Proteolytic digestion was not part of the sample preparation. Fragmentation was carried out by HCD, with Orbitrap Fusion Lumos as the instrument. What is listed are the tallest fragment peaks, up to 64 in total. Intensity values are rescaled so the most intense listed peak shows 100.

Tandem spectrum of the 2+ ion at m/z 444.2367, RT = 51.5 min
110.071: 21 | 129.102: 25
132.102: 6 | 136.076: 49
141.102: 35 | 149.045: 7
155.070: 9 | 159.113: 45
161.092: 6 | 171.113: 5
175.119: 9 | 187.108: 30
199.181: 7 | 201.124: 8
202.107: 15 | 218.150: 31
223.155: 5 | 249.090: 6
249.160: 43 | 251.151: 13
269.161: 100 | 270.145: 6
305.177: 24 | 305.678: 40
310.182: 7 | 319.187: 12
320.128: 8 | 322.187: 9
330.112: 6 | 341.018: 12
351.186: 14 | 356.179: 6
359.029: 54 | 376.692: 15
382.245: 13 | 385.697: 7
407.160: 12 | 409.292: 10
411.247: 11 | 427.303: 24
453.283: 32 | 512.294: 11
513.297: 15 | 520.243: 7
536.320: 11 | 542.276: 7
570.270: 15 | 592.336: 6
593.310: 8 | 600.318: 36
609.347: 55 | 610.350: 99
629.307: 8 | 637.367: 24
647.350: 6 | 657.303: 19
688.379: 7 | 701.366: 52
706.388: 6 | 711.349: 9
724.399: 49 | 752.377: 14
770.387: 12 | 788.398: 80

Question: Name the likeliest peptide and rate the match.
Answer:
  VSTM(+15.99)ALHI (99%)

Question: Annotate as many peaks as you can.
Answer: 110.071 [immonium H], 132.102 [y1], 159.113 [a2], 187.108 [b2], 251.151 [y2-H2O], 269.161 [y2], 270.145 [b3-H2O], 319.187 [y6-CH4SO++], 320.128 [int. TM(+15.99)A], 322.187 [int. ALH], 351.186 [y6++], 382.245 [y3], 385.697 [y7-H2O++], 407.160 [int. STM(+15.99)A], 453.283 [y4], 536.320 [y5-CH4SO], 600.318 [y5], 637.367 [y6-CH4SO], 701.366 [y6], 724.399 [y7-CH4SO], 770.387 [y7-H2O], 788.398 [y7]

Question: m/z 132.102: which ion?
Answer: Peak at m/z 132.102, assigned y1: the last residue (I), charge 1+.

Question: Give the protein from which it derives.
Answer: Vascular endothelial growth factor receptor 3 (FLT4, P35916), residues 1202 to 1209.

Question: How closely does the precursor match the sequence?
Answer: Calculation gives m/z 444.2364, hence an error of +0.7 ppm.